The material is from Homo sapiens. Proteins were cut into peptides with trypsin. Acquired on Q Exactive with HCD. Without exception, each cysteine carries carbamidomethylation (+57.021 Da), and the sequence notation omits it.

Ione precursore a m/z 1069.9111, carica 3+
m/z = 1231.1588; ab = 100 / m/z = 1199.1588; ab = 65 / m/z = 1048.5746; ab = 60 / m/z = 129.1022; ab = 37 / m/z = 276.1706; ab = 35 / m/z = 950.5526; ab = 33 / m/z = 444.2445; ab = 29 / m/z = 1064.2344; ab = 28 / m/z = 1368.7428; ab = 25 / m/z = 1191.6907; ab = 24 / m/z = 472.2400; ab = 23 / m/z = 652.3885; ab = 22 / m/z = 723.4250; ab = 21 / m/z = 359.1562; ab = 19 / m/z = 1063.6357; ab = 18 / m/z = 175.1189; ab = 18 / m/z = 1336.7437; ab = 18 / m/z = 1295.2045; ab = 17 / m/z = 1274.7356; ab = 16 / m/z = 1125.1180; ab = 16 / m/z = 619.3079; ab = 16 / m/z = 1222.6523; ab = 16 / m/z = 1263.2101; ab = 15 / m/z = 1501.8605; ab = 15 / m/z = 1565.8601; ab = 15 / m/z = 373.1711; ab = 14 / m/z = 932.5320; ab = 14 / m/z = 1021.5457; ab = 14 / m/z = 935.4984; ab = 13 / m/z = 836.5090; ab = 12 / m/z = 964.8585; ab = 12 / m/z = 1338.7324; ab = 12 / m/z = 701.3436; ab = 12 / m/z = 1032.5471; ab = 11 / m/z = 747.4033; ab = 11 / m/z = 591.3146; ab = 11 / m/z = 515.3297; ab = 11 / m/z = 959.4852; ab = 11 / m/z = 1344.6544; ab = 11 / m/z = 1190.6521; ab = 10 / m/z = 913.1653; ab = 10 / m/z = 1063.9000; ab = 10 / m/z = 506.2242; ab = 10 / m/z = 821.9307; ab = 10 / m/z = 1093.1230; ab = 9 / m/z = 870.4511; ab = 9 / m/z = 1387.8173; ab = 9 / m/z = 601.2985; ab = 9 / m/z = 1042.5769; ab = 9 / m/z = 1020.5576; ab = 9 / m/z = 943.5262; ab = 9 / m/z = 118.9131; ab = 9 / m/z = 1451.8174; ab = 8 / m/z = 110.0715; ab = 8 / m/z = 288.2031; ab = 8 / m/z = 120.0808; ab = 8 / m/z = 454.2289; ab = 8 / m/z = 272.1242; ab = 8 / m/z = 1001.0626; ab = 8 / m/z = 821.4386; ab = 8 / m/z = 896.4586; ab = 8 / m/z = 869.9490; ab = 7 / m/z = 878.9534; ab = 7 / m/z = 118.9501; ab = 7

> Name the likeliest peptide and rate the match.
#1 LSDGVFKPDTFHGLKNLM[Oxidation]QLNLAHNILR (0.99)

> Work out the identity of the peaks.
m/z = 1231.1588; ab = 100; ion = y21^2 / m/z = 1199.1588; ab = 65; ion = y21-64^2 / m/z = 1048.5746; ab = 60; ion = p-64^3 / m/z = 129.1022; ab = 37; ion = ? / m/z = 276.1706; ab = 35; ion = internal FK / m/z = 950.5526; ab = 33; ion = y8 / m/z = 444.2445; ab = 29; ion = a5 / m/z = 1064.2344; ab = 28; ion = p-17^3 / m/z = 1368.7428; ab = 25; ion = y23^2 / m/z = 1191.6907; ab = 24; ion = y10 / m/z = 472.2400; ab = 23; ion = b5 / m/z = 652.3885; ab = 22; ion = y5 / m/z = 723.4250; ab = 21; ion = y6 / m/z = 359.1562; ab = 19; ion = internal SDGV / m/z = 1063.6357; ab = 18; ion = y9 / m/z = 175.1189; ab = 18; ion = y1 / m/z = 1336.7437; ab = 18; ion = y23-64^2 / m/z = 1295.2045; ab = 17; ion = y22^2 / m/z = 1274.7356; ab = 16; ion = y11-64 / m/z = 1125.1180; ab = 16; ion = y19^2 / m/z = 619.3079; ab = 16; ion = b6 / m/z = 1222.6523; ab = 16; ion = y21-17^2 / m/z = 1263.2101; ab = 15; ion = y22-64^2 / m/z = 1501.8605; ab = 15; ion = y13-64 / m/z = 1565.8601; ab = 15; ion = y13 / m/z = 373.1711; ab = 14; ion = b4 / m/z = 932.5320; ab = 14; ion = y16^2 / m/z = 1021.5457; ab = 14; ion = ? / m/z = 935.4984; ab = 13; ion = b17^2 / m/z = 836.5090; ab = 12; ion = y7 / m/z = 964.8585; ab = 12; ion = y25^3 / m/z = 1338.7324; ab = 12; ion = y11 / m/z = 701.3436; ab = 12; ion = b13^2 / m/z = 1032.5471; ab = 11; ion = ? / m/z = 747.4033; ab = 11; ion = b7 / m/z = 591.3146; ab = 11; ion = a6 / m/z = 515.3297; ab = 11; ion = y4 / m/z = 959.4852; ab = 11; ion = b9 / m/z = 1344.6544; ab = 11; ion = b12 / m/z = 1190.6521; ab = 10; ion = ? / m/z = 913.1653; ab = 10; ion = ? / m/z = 1063.9000; ab = 10; ion = p-18^3 / m/z = 506.2242; ab = 10; ion = ? / m/z = 821.9307; ab = 10; ion = b15^2 / m/z = 1093.1230; ab = 9; ion = y19-64^2 / m/z = 870.4511; ab = 9; ion = b16-18^2 iso1 / m/z = 1387.8173; ab = 9; ion = y12-64 / m/z = 601.2985; ab = 9; ion = b6-18 / m/z = 1042.5769; ab = 9; ion = ? / m/z = 1020.5576; ab = 9; ion = ? / m/z = 943.5262; ab = 9; ion = ? / m/z = 118.9131; ab = 9; ion = ? / m/z = 1451.8174; ab = 8; ion = y12 / m/z = 110.0715; ab = 8; ion = H immonium / m/z = 288.2031; ab = 8; ion = y2 / m/z = 120.0808; ab = 8; ion = F immonium / m/z = 454.2289; ab = 8; ion = b5-18 / m/z = 272.1242; ab = 8; ion = internal DGV / m/z = 1001.0626; ab = 8; ion = y17^2 / m/z = 821.4386; ab = 8; ion = ? / m/z = 896.4586; ab = 8; ion = ? / m/z = 869.9490; ab = 7; ion = b16-18^2 / m/z = 878.9534; ab = 7; ion = b16^2 / m/z = 118.9501; ab = 7; ion = ?